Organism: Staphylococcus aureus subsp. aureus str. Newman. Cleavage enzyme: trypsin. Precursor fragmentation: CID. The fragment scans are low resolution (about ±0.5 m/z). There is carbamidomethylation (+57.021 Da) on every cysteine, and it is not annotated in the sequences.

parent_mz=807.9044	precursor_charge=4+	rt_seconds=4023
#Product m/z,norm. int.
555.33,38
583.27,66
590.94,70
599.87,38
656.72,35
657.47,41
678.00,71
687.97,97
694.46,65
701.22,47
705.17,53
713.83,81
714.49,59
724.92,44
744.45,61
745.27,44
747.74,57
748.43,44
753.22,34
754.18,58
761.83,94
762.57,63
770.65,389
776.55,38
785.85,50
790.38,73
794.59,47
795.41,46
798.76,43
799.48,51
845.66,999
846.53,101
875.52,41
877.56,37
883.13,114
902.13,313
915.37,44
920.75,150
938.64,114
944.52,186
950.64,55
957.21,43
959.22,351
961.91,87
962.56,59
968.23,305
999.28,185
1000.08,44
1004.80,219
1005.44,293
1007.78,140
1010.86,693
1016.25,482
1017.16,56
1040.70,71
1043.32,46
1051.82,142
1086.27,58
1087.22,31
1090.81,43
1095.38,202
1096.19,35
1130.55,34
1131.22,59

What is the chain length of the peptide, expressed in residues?
It contains 30 residues.

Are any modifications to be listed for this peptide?
Modifications to report: none.

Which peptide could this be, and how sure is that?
{"AQQAAIKEEASANNLSDISQEAQEVQEAKK": "99%"}

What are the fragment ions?
687.97: y12++ | 845.66: y15++ | 902.13: y16++ | 959.22: y17++ | 1016.25: y18++ | 1051.82: y19++ | 1095.38: y20++ | 883.13: y24+++ | 920.75: y25+++ | 944.52: y26+++ | 968.23: y27+++ | 1010.86: y28+++ | 583.27: b6+ | 713.83: b14++ | 770.65: b15++